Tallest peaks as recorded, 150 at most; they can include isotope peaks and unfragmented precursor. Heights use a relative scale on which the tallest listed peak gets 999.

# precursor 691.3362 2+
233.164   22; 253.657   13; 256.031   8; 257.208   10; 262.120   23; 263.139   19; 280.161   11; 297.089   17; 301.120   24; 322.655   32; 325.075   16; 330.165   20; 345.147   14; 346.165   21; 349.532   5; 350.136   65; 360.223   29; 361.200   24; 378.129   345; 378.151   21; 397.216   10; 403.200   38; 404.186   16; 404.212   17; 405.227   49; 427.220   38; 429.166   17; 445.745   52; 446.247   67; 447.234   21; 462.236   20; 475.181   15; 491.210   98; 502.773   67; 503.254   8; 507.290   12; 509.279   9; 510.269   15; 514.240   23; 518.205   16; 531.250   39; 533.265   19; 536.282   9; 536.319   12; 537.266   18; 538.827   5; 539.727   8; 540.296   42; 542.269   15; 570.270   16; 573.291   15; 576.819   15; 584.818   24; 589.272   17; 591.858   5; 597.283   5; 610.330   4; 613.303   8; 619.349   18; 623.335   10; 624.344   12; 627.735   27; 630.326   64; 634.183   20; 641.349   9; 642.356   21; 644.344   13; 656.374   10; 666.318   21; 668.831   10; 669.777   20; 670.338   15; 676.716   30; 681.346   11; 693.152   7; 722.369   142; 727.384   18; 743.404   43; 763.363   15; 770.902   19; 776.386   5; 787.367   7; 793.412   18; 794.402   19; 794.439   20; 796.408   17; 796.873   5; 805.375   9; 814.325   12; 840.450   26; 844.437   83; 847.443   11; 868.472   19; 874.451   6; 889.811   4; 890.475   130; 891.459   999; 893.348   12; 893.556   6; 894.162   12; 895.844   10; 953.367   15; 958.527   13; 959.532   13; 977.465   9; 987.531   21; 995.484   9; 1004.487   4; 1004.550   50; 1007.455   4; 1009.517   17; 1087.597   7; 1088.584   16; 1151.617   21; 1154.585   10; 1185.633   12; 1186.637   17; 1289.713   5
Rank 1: none found

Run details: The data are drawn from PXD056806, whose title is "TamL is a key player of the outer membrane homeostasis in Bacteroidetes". The sample material stems from Flavobacterium johnsoniae. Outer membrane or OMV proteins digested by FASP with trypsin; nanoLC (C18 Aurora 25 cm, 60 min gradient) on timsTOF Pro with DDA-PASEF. Sample conditions: medium: CYE medium. Digestion of the proteins employed trypsin. MS used: timsTOF Pro.